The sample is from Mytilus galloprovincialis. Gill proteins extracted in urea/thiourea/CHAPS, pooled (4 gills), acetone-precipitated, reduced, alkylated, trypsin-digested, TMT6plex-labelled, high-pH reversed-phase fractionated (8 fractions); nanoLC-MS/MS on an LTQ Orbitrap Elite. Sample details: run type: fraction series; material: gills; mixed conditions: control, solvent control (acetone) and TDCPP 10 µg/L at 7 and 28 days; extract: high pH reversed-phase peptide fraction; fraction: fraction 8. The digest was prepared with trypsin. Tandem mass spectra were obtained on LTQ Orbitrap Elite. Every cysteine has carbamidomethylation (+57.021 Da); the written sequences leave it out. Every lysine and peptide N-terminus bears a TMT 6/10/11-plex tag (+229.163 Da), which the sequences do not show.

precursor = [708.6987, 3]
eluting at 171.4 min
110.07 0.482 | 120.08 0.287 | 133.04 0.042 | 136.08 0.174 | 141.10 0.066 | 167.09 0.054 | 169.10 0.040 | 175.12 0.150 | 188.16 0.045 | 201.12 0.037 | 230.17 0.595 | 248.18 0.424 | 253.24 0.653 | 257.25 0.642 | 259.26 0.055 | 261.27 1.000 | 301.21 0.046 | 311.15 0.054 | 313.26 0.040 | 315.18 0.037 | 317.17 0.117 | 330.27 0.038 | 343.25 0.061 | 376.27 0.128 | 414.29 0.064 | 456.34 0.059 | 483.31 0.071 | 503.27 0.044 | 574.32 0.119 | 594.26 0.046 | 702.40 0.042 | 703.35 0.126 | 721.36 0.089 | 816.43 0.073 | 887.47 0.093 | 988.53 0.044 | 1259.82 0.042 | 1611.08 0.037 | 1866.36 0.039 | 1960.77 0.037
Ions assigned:
* 175.12 = y1 +R
* 503.27 = y4 +AWA
* 703.35 = y6 +AE
* 816.43 = y7 +I
* 887.47 = y8 +A
* 988.53 = y9 +T
* 301.21 = b1 +A
* 414.29 = b2 +L
* 574.32 = b3 +C
* 721.36 = b4 +M[+15.9949]
* 133.04 = imm(C(cam))
* 230.17 = whole tag
First choice: ALCM[+15.9949]LSNTTAIAEAWAR
Chance of being right: 0.90
Calculated monoisotopic mass: 2123.0706 Da
Cleavages seen: 10 of 16